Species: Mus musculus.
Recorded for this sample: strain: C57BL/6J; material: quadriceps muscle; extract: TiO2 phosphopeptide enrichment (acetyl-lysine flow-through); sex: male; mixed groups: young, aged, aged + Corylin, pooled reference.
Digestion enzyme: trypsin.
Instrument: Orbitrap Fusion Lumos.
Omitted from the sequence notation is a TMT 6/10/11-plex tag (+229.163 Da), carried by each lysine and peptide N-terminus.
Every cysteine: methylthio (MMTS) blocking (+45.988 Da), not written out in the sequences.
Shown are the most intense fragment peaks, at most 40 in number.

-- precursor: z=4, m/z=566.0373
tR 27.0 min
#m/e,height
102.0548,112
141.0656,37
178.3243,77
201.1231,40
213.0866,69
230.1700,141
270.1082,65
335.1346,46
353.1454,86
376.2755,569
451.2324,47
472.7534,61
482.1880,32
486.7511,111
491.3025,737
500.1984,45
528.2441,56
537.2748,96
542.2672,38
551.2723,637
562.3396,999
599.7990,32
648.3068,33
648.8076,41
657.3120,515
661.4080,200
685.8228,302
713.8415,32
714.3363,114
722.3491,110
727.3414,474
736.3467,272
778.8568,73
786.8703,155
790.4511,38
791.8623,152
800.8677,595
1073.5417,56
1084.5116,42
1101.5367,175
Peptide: Q(deam)REEQAEPDGTEVADK
Conf.: 0.50
Other contenders: QREEQ(deam)AEPDGTEVADK (0.45)
Precursor neutral mass: 2260.120 Da
Annotated peaks for the first candidate: 102.0548 -> immonium E; 213.0866 -> internal-PD; 230.1700 -> whole tag; 270.1082 -> internal-PDG; 376.2755 -> y1; 451.2324 -> b5^2+; 486.7511 -> b6^2+; 491.3025 -> y2; 500.1984 -> internal-PDGTE; 542.2672 -> b7-H2O^2+; 551.2723 -> b7^2+; 562.3396 -> y3; 599.7990 -> b8^2+; 648.3068 -> b9-H2O^2+; 648.8076 -> b9-H2O^2+ isotope; 657.3120 -> b9^2+; 661.4080 -> y4; 685.8228 -> b10^2+; 727.3414 -> b11-H2O^2+; 736.3467 -> b11^2+; 790.4511 -> y5; 791.8623 -> b12-H2O^2+; 800.8677 -> b12^2+; 1073.5417 -> a7; 1084.5116 -> b7-NH3; 1101.5367 -> b7